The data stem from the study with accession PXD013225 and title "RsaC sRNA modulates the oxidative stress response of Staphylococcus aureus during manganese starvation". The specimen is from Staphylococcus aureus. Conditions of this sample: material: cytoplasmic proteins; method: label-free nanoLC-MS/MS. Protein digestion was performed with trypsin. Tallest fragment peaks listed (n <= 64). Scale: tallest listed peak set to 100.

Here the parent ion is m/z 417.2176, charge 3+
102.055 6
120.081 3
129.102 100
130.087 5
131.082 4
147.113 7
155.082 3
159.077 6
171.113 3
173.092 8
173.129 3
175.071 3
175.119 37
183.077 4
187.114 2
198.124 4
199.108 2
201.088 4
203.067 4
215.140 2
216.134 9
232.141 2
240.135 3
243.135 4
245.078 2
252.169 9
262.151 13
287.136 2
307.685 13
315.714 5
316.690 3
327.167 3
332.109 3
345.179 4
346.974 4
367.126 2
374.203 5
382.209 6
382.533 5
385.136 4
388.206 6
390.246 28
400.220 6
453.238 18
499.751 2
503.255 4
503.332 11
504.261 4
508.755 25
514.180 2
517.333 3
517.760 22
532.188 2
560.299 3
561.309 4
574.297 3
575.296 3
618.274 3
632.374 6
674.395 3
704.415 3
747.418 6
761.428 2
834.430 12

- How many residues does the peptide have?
  11 residues in total.

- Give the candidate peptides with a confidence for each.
  SKEASDEIKSR
Conf.: 0.99

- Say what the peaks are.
  175.119 y1; 390.246 y3; 508.755 y9-H2O++; 517.760 y9++; 453.238 y8++; 262.151 y2; 307.685 y5-H2O++; 834.430 y7; 503.332 y4; 252.169 y4++; 216.134 b2; 173.092 b3++; 632.374 y5; 388.206 y10+++; 102.055 imm E; 159.077 AS internal; 374.203 y6++; 183.077 EA-H2O internal; 345.179 b3; 131.082 AS-CO internal; 201.088 EA internal; 243.135 EI internal; 198.124 b2-H2O; 203.067 SD internal; 327.167 b3-H2O; 316.690 y5++; 618.274 b6; 332.109 SDE internal; 175.071 SD-CO internal; 215.140 EI-CO internal; 187.114 y3-NH3++; 245.078 DE internal; 199.108 b2-NH3